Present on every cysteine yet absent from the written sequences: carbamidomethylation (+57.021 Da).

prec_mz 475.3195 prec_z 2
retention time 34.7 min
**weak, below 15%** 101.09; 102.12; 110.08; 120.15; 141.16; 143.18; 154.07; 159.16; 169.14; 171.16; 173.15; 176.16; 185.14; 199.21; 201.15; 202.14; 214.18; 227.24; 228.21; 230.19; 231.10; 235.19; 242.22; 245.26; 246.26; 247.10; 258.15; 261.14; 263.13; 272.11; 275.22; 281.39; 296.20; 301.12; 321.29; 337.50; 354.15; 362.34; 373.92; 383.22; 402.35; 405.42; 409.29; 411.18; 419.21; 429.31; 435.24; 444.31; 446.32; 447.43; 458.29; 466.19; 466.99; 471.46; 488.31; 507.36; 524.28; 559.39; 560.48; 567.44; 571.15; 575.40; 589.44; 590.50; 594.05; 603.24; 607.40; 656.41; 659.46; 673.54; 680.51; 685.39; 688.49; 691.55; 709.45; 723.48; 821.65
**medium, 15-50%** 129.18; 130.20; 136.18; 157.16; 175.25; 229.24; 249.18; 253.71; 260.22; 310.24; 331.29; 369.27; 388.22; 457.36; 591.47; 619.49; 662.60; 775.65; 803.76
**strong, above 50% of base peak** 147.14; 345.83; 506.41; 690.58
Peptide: RVIHIALK
ID confidence: almost certain
Modified residues: none
Calculated mass: 948.6233 Da
Error: +1.2 ppm
Share of listed intensity explained: 44%
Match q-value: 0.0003
Organism: Deinococcus radiodurans
Measured neutral mass: 948.624 Da
Residues the ladder does not order: R1-I3
What each peak is:
  110.08 imm. H
  129.18 a1
  147.14 y1
  242.22 y2-H2O
  253.71 b4²⁺
  260.22 y2
  310.24 b5²⁺
  331.29 y3
  345.83 b6²⁺
  369.27 b3
  444.31 y4
  488.31 b4-H2O
  506.41 b4
  507.36 b4 isotope
  591.47 a5
  619.49 b5
  673.54 b6-NH3
  690.58 b6
  691.55 b6 isotope

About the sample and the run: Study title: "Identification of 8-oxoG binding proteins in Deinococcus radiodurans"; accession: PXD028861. In terms of species, the sample is from Deinococcus radiodurans R1 = ATCC 13939 = DSM 20539. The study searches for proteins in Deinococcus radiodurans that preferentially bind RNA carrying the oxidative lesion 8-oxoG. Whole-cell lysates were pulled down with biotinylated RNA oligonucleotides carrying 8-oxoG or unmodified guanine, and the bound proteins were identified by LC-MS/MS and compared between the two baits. Recorded for this sample: strain: R1 (ATCC 13939); material: whole-cell lysate; genotype: wild type; treatment: 8-oxoG-modified RNA bait; medium: TGY; time: harvested at OD600 0.8; extract: RNA affinity pull-down eluate. The proteins had been digested by trypsin. Fragmented using HCD. Expect fragment mass errors of up to 0.5 m/z.